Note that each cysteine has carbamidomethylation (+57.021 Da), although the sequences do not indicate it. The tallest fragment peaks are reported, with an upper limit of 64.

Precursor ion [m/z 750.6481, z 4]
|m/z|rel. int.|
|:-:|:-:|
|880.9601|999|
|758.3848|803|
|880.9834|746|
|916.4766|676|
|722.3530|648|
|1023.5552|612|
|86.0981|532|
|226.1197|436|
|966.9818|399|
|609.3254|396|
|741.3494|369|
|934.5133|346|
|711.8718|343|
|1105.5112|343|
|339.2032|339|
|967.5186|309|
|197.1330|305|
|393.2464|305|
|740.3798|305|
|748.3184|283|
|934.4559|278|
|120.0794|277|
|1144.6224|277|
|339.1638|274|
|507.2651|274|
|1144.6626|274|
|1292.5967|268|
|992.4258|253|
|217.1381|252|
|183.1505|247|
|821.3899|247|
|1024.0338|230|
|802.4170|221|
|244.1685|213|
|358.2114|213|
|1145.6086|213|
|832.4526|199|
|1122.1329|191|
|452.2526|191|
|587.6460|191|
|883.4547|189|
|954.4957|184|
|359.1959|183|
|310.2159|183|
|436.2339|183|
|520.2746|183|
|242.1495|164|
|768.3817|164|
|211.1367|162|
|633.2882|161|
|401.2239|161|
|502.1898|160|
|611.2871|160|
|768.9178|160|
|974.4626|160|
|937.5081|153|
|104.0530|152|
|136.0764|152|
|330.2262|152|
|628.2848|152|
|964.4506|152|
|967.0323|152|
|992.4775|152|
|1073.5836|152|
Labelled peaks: y11++ 711.87, y14++ +PQL 880.96, y14+++ 587.65, y15++ +A 916.48, y17++ +LT 1023.56, b2+ +QL 242.15, b7+ 758.38, b9+ +PV 954.50, y10-NH3+ 1292.60, b3-NH3+ 339.16, b4-NH3+ 452.25, b6-H2O+ 609.33, b7-H2O+ 740.38, b7-NH3+ 741.35, int. PQL 339.20, immonium L/I 86.10, immonium M 104.05, immonium Y 136.08
Match: QLNLSAMPVLTAPQLIGLYICEENRR
Est. probability: 60%
Measured neutral mass: 2998.563 Da

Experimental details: The biological material was derived from Homo sapiens. Experimental condition: material: induced pluripotent stem cells; strain: 32R1-P32. Protease for the digest: trypsin. Instrument = TripleTOF 5600.